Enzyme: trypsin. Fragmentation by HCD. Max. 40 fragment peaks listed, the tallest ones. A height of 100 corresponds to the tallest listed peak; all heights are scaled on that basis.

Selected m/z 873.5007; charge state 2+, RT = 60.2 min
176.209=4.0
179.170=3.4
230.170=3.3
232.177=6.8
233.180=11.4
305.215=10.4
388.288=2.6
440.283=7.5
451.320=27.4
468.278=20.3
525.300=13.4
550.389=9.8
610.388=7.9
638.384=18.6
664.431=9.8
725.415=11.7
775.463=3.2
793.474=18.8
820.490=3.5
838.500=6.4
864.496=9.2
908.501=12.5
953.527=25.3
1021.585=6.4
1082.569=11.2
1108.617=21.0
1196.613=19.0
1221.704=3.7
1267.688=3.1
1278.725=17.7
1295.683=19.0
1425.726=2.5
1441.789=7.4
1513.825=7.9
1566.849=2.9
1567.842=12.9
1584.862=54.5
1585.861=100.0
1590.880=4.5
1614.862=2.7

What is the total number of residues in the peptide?
Number of residues: 10.

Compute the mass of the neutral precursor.
1744.987 Da, found by subtracting 1.00728 from the m/z and multiplying the difference by 2.

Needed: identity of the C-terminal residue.
Lysine, K.

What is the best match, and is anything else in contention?
1. [TMTpro]-YGISLDENVK[TMTpro] (prob. 99%)

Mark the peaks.
y1 451.32
y2 550.39
y3 664.43
y4 793.47
y5 908.50
y6 1021.59
y7 1108.62
y8 1221.70
y9 1278.73
b1 468.28
b2 525.30
b3 638.38
b4 725.42
b5 838.50
b6 953.53
b7 1082.57
b8 1196.61
b9 1295.68
y4-18 775.46
b5-18 820.49
a1 440.28
a3 610.39
a9 1267.69
precursor-18(2+) 864.50
whole tag 305.22

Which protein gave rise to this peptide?
Ryanodine receptor 3 (Ryr3, A2AGL3), residues 2638 to 2647.